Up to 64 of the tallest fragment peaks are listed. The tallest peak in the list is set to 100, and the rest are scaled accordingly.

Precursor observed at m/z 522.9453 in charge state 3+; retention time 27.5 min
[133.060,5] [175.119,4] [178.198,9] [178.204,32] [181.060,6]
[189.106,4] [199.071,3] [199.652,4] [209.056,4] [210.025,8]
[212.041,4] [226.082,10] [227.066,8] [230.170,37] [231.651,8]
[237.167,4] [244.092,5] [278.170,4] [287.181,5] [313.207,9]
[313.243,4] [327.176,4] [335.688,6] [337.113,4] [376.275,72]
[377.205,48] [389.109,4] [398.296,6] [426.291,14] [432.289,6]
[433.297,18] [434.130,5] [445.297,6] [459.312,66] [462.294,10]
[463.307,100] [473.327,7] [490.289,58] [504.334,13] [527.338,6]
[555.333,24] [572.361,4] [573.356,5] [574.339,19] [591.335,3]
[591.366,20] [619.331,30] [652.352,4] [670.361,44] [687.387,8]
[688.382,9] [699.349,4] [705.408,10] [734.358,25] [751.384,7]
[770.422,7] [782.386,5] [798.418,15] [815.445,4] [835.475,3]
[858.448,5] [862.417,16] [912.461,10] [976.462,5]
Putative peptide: [+229.1629]-M[+15.9949]IEDQNQSK[+229.1629]
Reliability: 99%
Formula: C59[13C]8H113N15[15N]2O23S; Mass error: +1.0 ppm; Intensity explained: 65%; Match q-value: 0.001; From protein: Thyroid hormone receptor interactor 11 (Trip11, B2RY51); Location: 915-923; Taxon: Mus musculus; Order taken from the database: none
Fragment annotation: 376.275 y(1) | 463.307 y(2) | 591.366 y(3) | 705.408 y(4) | 377.205 b(1) | 490.289 b(2) | 619.331 b(3) | 734.358 b(4) | 862.417 b(5) | 976.462 b(6) | 445.297 y(2)-H2O | 573.356 y(3)-H2O | 574.339 y(3)-NH3 | 287.181 y(3)-H2O++ | 688.382 y(4)-NH3 | 426.291 b(2)-CH4SO | 555.333 b(3)-CH4SO | 670.361 b(4)-CH4SO | 798.418 b(5)-CH4SO | 912.461 b(6)-CH4SO | 462.294 a(2) | 591.335 a(3) | 244.092 internal DQ | 230.170 intact tag

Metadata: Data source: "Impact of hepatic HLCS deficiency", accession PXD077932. The sample was prepared from Mus musculus. The sample: run type: fraction series; material: liver; genotype: Hlcs floxed; time: 24 h fasted; tmt mix: eGFP-injected control and iCre-injected Hlcs liver knockout; fraction: 19. Digested with trypsin. Spectra were recorded on Orbitrap Fusion Lumos using HCD fragmentation.